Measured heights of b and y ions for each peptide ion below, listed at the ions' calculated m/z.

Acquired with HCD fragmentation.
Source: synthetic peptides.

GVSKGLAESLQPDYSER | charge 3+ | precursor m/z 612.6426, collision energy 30
```text
  m/z:157.097 | relInt:3.0 | annotation:b2
  m/z:175.119 | relInt:4.0 | annotation:y1
  m/z:304.162 | relInt:1.0 | annotation:y2
  m/z:383.672 | relInt:30.0 | annotation:y6^2
  m/z:391.194 | relInt:6.0 | annotation:y3
  m/z:415.224 | relInt:3.0 | annotation:b9^2
  m/z:542.330 | relInt:3.0 | annotation:b6
  m/z:554.257 | relInt:20.0 | annotation:y4
  m/z:613.367 | relInt:6.0 | annotation:b7
  m/z:669.284 | relInt:10.0 | annotation:y5
  m/z:742.409 | relInt:9.0 | annotation:b8
  m/z:766.337 | relInt:100.0 | annotation:y6
  m/z:829.441 | relInt:20.0 | annotation:b9
  m/z:894.395 | relInt:10.0 | annotation:y7
  m/z:942.525 | relInt:7.0 | annotation:b10
  m/z:1070.584 | relInt:4.0 | annotation:b11
```

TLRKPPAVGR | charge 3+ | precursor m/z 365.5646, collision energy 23
```text
  m/z:175.119 | relInt:5.0 | annotation:y1
  m/z:215.139 | relInt:8.0 | annotation:b2
  m/z:232.140 | relInt:14.0 | annotation:y2
  m/z:250.153 | relInt:14.0 | annotation:y5^2
  m/z:298.679 | relInt:87.0 | annotation:y6^2
  m/z:331.209 | relInt:52.0 | annotation:y3
  m/z:347.224 | relInt:21.0 | annotation:b6^2
  m/z:362.727 | relInt:4.0 | annotation:y7^2
  m/z:371.240 | relInt:8.0 | annotation:b3
  m/z:382.742 | relInt:31.0 | annotation:b7^2
  m/z:402.246 | relInt:61.0 | annotation:y4
  m/z:432.277 | relInt:23.0 | annotation:b8^2
  m/z:440.777 | relInt:24.0 | annotation:y8^2
  m/z:497.319 | relInt:11.0 | annotation:y9^2
  m/z:499.299 | relInt:100.0 | annotation:y5
  m/z:596.352 | relInt:12.0 | annotation:y6
```

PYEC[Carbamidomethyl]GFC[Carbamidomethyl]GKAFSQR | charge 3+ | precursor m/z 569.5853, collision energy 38
```text
  m/z:175.119 | relInt:27.0 | annotation:y1
  m/z:261.123 | relInt:30.0 | annotation:b2
  m/z:303.178 | relInt:8.0 | annotation:y2
  m/z:368.709 | relInt:3.0 | annotation:y6^2
  m/z:390.166 | relInt:12.0 | annotation:b3
  m/z:390.210 | relInt:30.0 | annotation:y3
  m/z:397.219 | relInt:3.0 | annotation:y7^2
  m/z:477.235 | relInt:25.0 | annotation:y8^2
  m/z:537.278 | relInt:53.0 | annotation:y4
  m/z:550.769 | relInt:9.0 | annotation:y9^2
  m/z:579.280 | relInt:18.0 | annotation:y10^2
  m/z:607.218 | relInt:7.0 | annotation:b5
  m/z:608.315 | relInt:100.0 | annotation:y5
  m/z:659.295 | relInt:43.0 | annotation:y11^2
  m/z:723.816 | relInt:18.0 | annotation:y12^2
  m/z:736.410 | relInt:17.0 | annotation:y6
  m/z:754.286 | relInt:3.0 | annotation:b6
  m/z:793.432 | relInt:63.0 | annotation:y7
  m/z:805.348 | relInt:14.0 | annotation:y13^2
  m/z:953.462 | relInt:50.0 | annotation:y8
  m/z:1100.531 | relInt:10.0 | annotation:y9
  m/z:1157.552 | relInt:25.0 | annotation:y10
  m/z:1317.583 | relInt:10.0 | annotation:y11
  m/z:1446.625 | relInt:1.0 | annotation:y12
```

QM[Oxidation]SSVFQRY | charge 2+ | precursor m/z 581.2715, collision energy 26
```text
  m/z:182.081 | relInt:4.0 | annotation:y1
  m/z:276.101 | relInt:15.0 | annotation:b2
  m/z:338.182 | relInt:21.0 | annotation:y2
  m/z:363.133 | relInt:2.0 | annotation:b3
  m/z:443.725 | relInt:3.0 | annotation:y7^2
  m/z:466.241 | relInt:31.0 | annotation:y3
  m/z:490.735 | relInt:10.0 | annotation:b8^2
  m/z:517.242 | relInt:3.0 | annotation:y8^2
  m/z:613.309 | relInt:100.0 | annotation:y4
  m/z:712.378 | relInt:23.0 | annotation:y5
  m/z:799.410 | relInt:16.0 | annotation:y6
  m/z:886.442 | relInt:43.0 | annotation:y7
  m/z:1033.477 | relInt:3.0 | annotation:y8
```

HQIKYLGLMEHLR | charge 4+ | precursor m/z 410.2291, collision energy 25
```text
  m/z:175.119 | relInt:15.0 | annotation:y1
  m/z:213.135 | relInt:17.0 | annotation:y3^2
  m/z:254.156 | relInt:4.0 | annotation:b4^2
  m/z:266.125 | relInt:37.0 | annotation:b2
  m/z:277.656 | relInt:4.0 | annotation:y4^2
  m/z:288.203 | relInt:25.0 | annotation:y2
  m/z:323.516 | relInt:3.0 | annotation:y8^3
  m/z:335.687 | relInt:31.0 | annotation:b5^2
  m/z:343.176 | relInt:17.0 | annotation:y5^2
  m/z:362.204 | relInt:4.0 | annotation:b9^3
  m/z:377.871 | relInt:9.0 | annotation:y9^3
  m/z:379.209 | relInt:33.0 | annotation:b3
  m/z:392.229 | relInt:19.0 | annotation:b6^2
  m/z:399.718 | relInt:16.0 | annotation:y6^2
  m/z:405.218 | relInt:2.0 | annotation:b10^3
  m/z:420.569 | relInt:4.0 | annotation:y10^3
  m/z:420.740 | relInt:6.0 | annotation:b7^2
  m/z:425.262 | relInt:42.0 | annotation:y3
  m/z:428.229 | relInt:100.0 | annotation:y7^2
  m/z:450.904 | relInt:5.0 | annotation:b11^3
  m/z:458.264 | relInt:3.0 | annotation:y11^3
  m/z:477.282 | relInt:15.0 | annotation:b8^2
  m/z:484.771 | relInt:65.0 | annotation:y8^2
  m/z:500.950 | relInt:5.0 | annotation:y12^3
  m/z:507.304 | relInt:21.0 | annotation:b4
  m/z:542.802 | relInt:5.0 | annotation:b9^2
  m/z:554.305 | relInt:40.0 | annotation:y4
  m/z:566.303 | relInt:25.0 | annotation:y9^2
  m/z:607.324 | relInt:4.0 | annotation:b10^2
  m/z:630.350 | relInt:4.0 | annotation:y10^2
  m/z:670.367 | relInt:4.0 | annotation:b5
  m/z:685.345 | relInt:35.0 | annotation:y5
  m/z:798.429 | relInt:4.0 | annotation:y6
  m/z:840.473 | relInt:1.0 | annotation:b7
  m/z:855.451 | relInt:25.0 | annotation:y7
  m/z:968.535 | relInt:2.0 | annotation:y8
```

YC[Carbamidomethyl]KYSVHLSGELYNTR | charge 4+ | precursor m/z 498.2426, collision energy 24
```text
  m/z:175.119 | relInt:3.0 | annotation:y1
  m/z:195.608 | relInt:2.0 | annotation:y3^2
  m/z:276.167 | relInt:10.0 | annotation:y2
  m/z:277.140 | relInt:13.0 | annotation:y4^2
  m/z:324.101 | relInt:8.0 | annotation:b2
  m/z:333.682 | relInt:3.0 | annotation:y5^2
  m/z:390.210 | relInt:76.0 | annotation:y3
  m/z:401.184 | relInt:2.0 | annotation:b6^2
  m/z:442.205 | relInt:3.0 | annotation:b11^3
  m/z:526.255 | relInt:4.0 | annotation:b8^2
  m/z:553.273 | relInt:50.0 | annotation:y4
  m/z:569.771 | relInt:3.0 | annotation:b9^2
  m/z:598.282 | relInt:5.0 | annotation:b10^2
  m/z:662.803 | relInt:100.0 | annotation:b11^2
  m/z:666.357 | relInt:3.0 | annotation:y5
  m/z:719.345 | relInt:66.0 | annotation:b12^2
  m/z:800.877 | relInt:2.0 | annotation:b13^2
  m/z:801.360 | relInt:3.0 | annotation:b6
```

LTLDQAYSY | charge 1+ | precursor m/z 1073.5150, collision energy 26
```text
  m/z:215.139 | relInt:13.0 | annotation:b2
  m/z:269.113 | relInt:9.0 | annotation:y2
  m/z:328.223 | relInt:2.0 | annotation:b3
  m/z:432.177 | relInt:11.0 | annotation:y3
  m/z:443.250 | relInt:27.0 | annotation:b4
  m/z:503.214 | relInt:3.0 | annotation:y4
  m/z:571.309 | relInt:38.0 | annotation:b5
  m/z:631.272 | relInt:15.0 | annotation:y5
  m/z:642.346 | relInt:100.0 | annotation:b6
  m/z:746.299 | relInt:4.0 | annotation:y6
  m/z:805.409 | relInt:56.0 | annotation:b7
  m/z:859.383 | relInt:7.0 | annotation:y7
  m/z:892.441 | relInt:25.0 | annotation:b8
  m/z:960.431 | relInt:2.0 | annotation:y8
```

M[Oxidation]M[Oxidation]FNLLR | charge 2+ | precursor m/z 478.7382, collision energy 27
```text
  m/z:175.119 | relInt:22.0 | annotation:y1
  m/z:288.203 | relInt:21.0 | annotation:y2
  m/z:295.078 | relInt:21.0 | annotation:b2
  m/z:401.287 | relInt:16.0 | annotation:y3
  m/z:405.221 | relInt:13.0 | annotation:y6^2
  m/z:442.146 | relInt:4.0 | annotation:b3
  m/z:515.330 | relInt:44.0 | annotation:y4
  m/z:556.189 | relInt:3.0 | annotation:b4
  m/z:662.398 | relInt:100.0 | annotation:y5
  m/z:669.273 | relInt:5.0 | annotation:b5
  m/z:809.434 | relInt:13.0 | annotation:y6
```

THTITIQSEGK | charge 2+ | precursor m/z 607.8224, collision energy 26
```text
  m/z:147.113 | relInt:3.0 | annotation:y1
  m/z:204.134 | relInt:12.0 | annotation:y2
  m/z:239.114 | relInt:95.0 | annotation:b2
  m/z:333.177 | relInt:2.0 | annotation:y3
  m/z:340.162 | relInt:21.0 | annotation:b3
  m/z:420.209 | relInt:8.0 | annotation:y4
  m/z:453.246 | relInt:6.0 | annotation:b4
  m/z:554.293 | relInt:3.0 | annotation:b5
  m/z:557.299 | relInt:19.0 | annotation:y10^2
  m/z:661.352 | relInt:8.0 | annotation:y6
  m/z:667.377 | relInt:3.0 | annotation:b6
  m/z:762.399 | relInt:26.0 | annotation:y7
  m/z:795.436 | relInt:3.0 | annotation:b7
  m/z:875.483 | relInt:31.0 | annotation:y8
  m/z:882.468 | relInt:1.0 | annotation:b8
  m/z:976.531 | relInt:100.0 | annotation:y9
  m/z:1011.511 | relInt:3.0 | annotation:b9
  m/z:1068.532 | relInt:2.0 | annotation:b10
```

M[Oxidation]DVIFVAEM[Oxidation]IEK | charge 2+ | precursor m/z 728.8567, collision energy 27
```text
  m/z:147.113 | relInt:3.0 | annotation:y1
  m/z:263.070 | relInt:37.0 | annotation:b2
  m/z:276.155 | relInt:3.0 | annotation:y2
  m/z:362.138 | relInt:100.0 | annotation:b3
  m/z:389.239 | relInt:2.0 | annotation:y3
  m/z:475.222 | relInt:17.0 | annotation:b4
  m/z:536.275 | relInt:4.0 | annotation:y4
  m/z:622.291 | relInt:6.0 | annotation:b5
  m/z:665.317 | relInt:7.0 | annotation:y5
  m/z:721.359 | relInt:3.0 | annotation:b6
  m/z:736.355 | relInt:25.0 | annotation:y6
  m/z:835.423 | relInt:22.0 | annotation:y7
  m/z:982.491 | relInt:52.0 | annotation:y8
  m/z:1095.575 | relInt:37.0 | annotation:y9
  m/z:1194.644 | relInt:6.0 | annotation:y10
  m/z:1309.671 | relInt:1.0 | annotation:y11
```

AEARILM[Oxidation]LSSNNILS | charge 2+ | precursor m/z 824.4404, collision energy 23
```text
  m/z:219.134 | relInt:6.0 | annotation:y2
  m/z:428.225 | relInt:1.0 | annotation:b4
  m/z:541.309 | relInt:2.0 | annotation:b5
  m/z:601.814 | relInt:3.0 | annotation:b11^2
  m/z:647.336 | relInt:1.0 | annotation:y6
  m/z:654.393 | relInt:6.0 | annotation:b6
  m/z:658.835 | relInt:58.0 | annotation:b12^2
  m/z:715.377 | relInt:100.0 | annotation:b13^2
  m/z:734.368 | relInt:2.0 | annotation:y7
  m/z:771.919 | relInt:20.0 | annotation:b14^2
  m/z:801.429 | relInt:6.0 | annotation:b7
  m/z:847.452 | relInt:2.0 | annotation:y8
  m/z:914.513 | relInt:11.0 | annotation:b8
  m/z:994.487 | relInt:1.0 | annotation:y9
  m/z:1001.545 | relInt:7.0 | annotation:b9
  m/z:1088.577 | relInt:2.0 | annotation:b10
  m/z:1202.620 | relInt:3.0 | annotation:b11
  m/z:1316.663 | relInt:6.0 | annotation:b12
  m/z:1429.747 | relInt:5.0 | annotation:b13
```